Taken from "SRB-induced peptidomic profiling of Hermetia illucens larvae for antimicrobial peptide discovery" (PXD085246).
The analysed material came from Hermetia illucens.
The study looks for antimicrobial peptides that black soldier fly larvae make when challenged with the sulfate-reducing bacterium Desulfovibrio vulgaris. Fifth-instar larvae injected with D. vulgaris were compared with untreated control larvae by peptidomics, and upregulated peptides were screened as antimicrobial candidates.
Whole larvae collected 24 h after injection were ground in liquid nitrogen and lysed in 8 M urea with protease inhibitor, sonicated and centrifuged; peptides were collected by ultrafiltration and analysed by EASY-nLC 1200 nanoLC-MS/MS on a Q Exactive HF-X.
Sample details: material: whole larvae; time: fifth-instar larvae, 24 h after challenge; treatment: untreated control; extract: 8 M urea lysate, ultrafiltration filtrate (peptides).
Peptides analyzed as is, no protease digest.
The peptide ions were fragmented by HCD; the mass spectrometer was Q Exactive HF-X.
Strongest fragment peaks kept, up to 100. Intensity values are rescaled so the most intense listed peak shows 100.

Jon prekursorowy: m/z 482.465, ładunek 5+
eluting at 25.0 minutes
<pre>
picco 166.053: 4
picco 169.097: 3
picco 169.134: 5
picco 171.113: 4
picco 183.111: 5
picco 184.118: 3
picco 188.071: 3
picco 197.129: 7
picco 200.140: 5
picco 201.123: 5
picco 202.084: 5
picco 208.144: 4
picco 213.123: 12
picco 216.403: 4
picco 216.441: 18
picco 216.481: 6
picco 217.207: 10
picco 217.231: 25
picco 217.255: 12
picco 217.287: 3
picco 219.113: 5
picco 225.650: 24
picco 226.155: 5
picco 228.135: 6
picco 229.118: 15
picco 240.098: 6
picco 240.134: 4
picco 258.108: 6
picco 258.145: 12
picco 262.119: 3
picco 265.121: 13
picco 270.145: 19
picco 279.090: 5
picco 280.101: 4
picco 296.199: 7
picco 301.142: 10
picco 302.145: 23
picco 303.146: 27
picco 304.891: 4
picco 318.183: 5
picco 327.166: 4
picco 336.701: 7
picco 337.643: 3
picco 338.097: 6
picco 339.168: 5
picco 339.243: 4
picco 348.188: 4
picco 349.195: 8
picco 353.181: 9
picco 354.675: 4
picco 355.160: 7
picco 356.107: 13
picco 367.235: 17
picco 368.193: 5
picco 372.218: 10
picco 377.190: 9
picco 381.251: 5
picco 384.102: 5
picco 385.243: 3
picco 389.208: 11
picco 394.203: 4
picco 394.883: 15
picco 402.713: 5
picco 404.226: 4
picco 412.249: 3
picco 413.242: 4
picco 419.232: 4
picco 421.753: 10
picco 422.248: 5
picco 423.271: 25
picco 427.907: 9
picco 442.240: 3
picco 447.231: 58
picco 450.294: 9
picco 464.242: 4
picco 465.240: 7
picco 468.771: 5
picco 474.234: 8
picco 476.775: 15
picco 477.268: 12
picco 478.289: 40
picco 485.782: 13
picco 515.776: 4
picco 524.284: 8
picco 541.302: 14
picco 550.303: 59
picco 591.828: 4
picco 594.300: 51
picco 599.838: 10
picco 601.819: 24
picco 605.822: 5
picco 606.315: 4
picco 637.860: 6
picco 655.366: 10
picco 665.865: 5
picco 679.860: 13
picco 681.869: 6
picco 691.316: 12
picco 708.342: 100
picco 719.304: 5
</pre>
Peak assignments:
- y5++, 336.701
- y6++ +A, 372.218
- y7++ +V, 421.753
- y8++ +Q, 485.782
- y9++ +E, 550.303
- y10++ +V, 599.838
- b4, 478.289
- b9++, 524.284
- b10++ +Y, 605.822
- y7-NH3++, 413.242
- y8-NH3++, 477.268
- y9-H2O++, 541.302
- b9-NH3++, 515.776
- a4, 450.294
Call: IRAHPSKEQYVEQVAPPRRF
How sure: high
Modifications: none | Calculated monoisotopic mass: 2407.2873 Da | Matched intensity: 19% | Bond coverage: 8 of 19 | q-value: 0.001 | Protein: Uncharacterized protein (HERILL_LOCUS5475, A0A7R8YSD0) | Protein's organism: Hermetia illucens | Stretches of unproven order: I1-H4, P5-Q9, P16-F20